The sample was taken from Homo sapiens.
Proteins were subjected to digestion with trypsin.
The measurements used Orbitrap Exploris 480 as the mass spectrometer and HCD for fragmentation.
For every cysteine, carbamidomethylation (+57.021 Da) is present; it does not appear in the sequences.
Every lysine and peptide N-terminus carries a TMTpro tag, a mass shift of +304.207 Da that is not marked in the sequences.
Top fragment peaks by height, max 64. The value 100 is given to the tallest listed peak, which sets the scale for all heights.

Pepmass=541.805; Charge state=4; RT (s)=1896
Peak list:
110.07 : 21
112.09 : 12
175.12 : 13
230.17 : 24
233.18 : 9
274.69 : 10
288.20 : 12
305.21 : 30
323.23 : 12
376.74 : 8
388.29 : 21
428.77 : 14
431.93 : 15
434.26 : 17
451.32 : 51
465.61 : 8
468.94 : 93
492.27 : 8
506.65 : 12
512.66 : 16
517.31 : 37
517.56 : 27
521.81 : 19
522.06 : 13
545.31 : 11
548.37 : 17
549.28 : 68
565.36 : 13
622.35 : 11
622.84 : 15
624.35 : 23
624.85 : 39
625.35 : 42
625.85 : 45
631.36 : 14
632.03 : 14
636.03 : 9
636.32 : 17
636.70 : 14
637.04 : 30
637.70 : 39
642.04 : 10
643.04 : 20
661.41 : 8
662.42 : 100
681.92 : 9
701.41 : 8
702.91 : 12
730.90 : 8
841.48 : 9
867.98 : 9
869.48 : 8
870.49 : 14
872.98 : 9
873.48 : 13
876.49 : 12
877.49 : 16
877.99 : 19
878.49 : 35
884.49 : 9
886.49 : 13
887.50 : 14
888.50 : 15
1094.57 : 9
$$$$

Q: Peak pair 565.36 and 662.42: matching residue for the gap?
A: The spacing of 97.06 matches proline (P), whose residue mass is 97.05.

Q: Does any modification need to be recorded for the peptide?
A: Yes, it is modified: phosphorylation on T7.

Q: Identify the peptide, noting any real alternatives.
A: EDSPRKT(+79.97)PNK, probable

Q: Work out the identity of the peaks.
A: y3 at 662.42, b2 at 549.28, y1 at 451.32, prec-98^4+ at 517.31, cleaved tag at 305.21, prec-98^4+ isotope at 517.56, b3 at 636.32, b1 at 434.26, y2 at 565.36, b7-98^2+ at 702.91, Imm-R-17 at 112.09

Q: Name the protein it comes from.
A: Zinc finger protein 608 (ZNF608, Q9ULD9), residues 1268 to 1277.